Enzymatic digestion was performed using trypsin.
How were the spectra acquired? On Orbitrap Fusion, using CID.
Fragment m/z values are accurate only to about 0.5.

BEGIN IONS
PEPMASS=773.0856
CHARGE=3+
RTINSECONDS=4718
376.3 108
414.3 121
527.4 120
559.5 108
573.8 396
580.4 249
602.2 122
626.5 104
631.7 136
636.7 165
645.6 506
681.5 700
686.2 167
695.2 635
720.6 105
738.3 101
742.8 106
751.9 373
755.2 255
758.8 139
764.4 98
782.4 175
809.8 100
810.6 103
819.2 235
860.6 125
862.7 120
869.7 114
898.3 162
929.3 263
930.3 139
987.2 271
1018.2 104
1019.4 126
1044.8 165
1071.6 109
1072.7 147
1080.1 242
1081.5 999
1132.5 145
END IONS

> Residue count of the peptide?
It has 15 residues.

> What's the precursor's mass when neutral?
By the relation M = (m/z − 1.00728) × 3, M is 2316.235 Da.

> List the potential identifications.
{"[TMT6plex]-DC[Carbamidomethyl]K[TMT6plex]PGEGSVFTTGFK[TMT6plex]": 0.99}

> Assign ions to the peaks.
{"y1": 376.3, "b6²⁺": 573.8, "y3": 580.4, "b7²⁺": 602.2, "b8²⁺": 645.6, "y4": 681.5, "b9²⁺": 695.2, "y5-H2O": 764.4, "y5": 782.4, "b11²⁺": 819.2, "b12-H2O²⁺": 860.6, "b12²⁺": 869.7, "b13²⁺ or y13-H2O²⁺": 898.3, "y6": 929.3, "y6 iso1": 930.3, "y14²⁺": 987.2}

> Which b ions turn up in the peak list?
b6, b7, b8, b9, b11 and b12.